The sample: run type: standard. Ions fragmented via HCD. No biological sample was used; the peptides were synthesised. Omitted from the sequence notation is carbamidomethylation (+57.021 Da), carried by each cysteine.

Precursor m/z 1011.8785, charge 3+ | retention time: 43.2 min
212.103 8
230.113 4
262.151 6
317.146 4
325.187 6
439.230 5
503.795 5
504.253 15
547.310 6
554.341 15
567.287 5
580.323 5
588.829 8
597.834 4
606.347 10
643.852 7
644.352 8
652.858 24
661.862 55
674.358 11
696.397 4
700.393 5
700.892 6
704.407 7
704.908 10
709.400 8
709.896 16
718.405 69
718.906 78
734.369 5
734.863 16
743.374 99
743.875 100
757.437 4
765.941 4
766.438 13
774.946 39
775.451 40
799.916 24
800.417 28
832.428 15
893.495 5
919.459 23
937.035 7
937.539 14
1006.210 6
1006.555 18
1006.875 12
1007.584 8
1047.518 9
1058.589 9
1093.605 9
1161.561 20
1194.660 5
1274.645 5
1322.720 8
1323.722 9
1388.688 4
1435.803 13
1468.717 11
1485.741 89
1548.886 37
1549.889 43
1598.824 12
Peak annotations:
mz,ion
262.151,y2 +SR
504.253,y4 +NQ
674.358,y6 +GL
832.428,y8 +GT
919.459,y9 +S
1047.518,y10 +Q
1161.561,y11 +N
1274.645,y12 +L
1388.688,y13 +N
1485.741,y14 +P
743.374,y14²⁺
1598.824,y15 +L
799.916,y15²⁺
554.341,b5
893.495,b8 +PNQ
503.795,b9²⁺ +L
1093.605,b10 +S
547.310,b10²⁺
1194.660,b11 +T
597.834,b11²⁺
1322.720,b12 +Q
661.862,b12²⁺
1435.803,b13 +I
718.405,b13²⁺
1548.886,b14 +L
774.946,b14²⁺
937.035,b17²⁺ +PNL
1468.717,y14-NH3
734.369,y14-H2O²⁺
734.863,y14-NH3²⁺
588.829,b11-H2O²⁺
652.858,b12-H2O²⁺
709.400,b13-H2O²⁺
709.896,b13-NH3²⁺
765.941,b14-H2O²⁺
766.438,b14-NH3²⁺
1006.210,p-NH3³⁺
212.103,internal PN
230.113,internal TQ
317.146,internal STQ
325.187,internal LPN
439.230,internal PNLN
567.287,internal PNLNQ
718.906,b13²⁺ M+1
743.875,y14²⁺ M+1
775.451,b14²⁺ M+1
800.417,y15²⁺ M+1
937.539,b17²⁺ M+1
1323.722,b12 M+1
1549.889,b14 M+1
Suggested sequence: GLNLRPNQLSTQILPNLNQSGTGLNQSR
Probability correct: 99%
Mods: none; Chemical formula: C127H217N43O43; Monoisotopic mass: 3032.6115 Da; Matched intensity: 91%; Residues the ladder does not order: G1-R5, P6-Q8, G21-T22, G23-L24, N25-Q26, S27-R28